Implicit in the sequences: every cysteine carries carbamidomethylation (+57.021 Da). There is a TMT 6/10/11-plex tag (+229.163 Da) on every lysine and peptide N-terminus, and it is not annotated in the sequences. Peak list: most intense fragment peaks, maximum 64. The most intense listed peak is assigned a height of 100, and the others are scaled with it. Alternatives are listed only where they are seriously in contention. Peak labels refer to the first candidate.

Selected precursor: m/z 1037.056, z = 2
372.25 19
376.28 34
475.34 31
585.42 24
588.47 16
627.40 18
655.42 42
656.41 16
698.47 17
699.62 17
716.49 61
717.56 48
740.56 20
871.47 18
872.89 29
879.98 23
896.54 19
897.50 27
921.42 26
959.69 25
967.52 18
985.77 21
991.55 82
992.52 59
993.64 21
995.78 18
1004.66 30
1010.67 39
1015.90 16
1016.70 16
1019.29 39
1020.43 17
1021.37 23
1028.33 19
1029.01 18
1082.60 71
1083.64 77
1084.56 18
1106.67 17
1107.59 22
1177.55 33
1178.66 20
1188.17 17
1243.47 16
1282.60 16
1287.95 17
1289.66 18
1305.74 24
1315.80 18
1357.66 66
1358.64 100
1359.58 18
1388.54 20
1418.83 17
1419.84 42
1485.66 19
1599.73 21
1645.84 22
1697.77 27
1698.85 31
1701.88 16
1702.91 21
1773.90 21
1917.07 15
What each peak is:
376.28  y1
475.34  y2
588.47  y3
716.49  y4
991.55  y6
1106.67  y7
1177.55  y8
1305.74  y9
1418.83  y10
1701.88  y13
372.25  b2
655.42  b5
896.54  b7
967.52  b8
1082.60  b9
1357.66  b11
1485.66  b12
1697.77  b14
698.47  y4-H2O
627.40  a5
1028.33  precursor-H2O^2
656.41  b5+i
992.52  y6+i
1178.66  y8+i
1698.85  b14+i
1702.91  y13+i
Top candidate: AAGPELQADCDQIVK
How sure: very strong
Next best: -
Modified residues: only the fixed ones
Chemical formula: C83[13C]8H151N21[15N]2O29S
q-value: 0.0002
Precursor neutral mass: 2072.097 Da
Order taken from the database: A1-A2, G3-E5, C10-D11

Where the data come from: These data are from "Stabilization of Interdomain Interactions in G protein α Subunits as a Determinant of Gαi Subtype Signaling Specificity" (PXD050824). Sample origin: Homo sapiens. Proteins were subjected to digestion with trypsin. MS/MS on Orbitrap Fusion, fragmentation by CID. Low-resolution MS/MS; allow 0.5 m/z on fragment masses.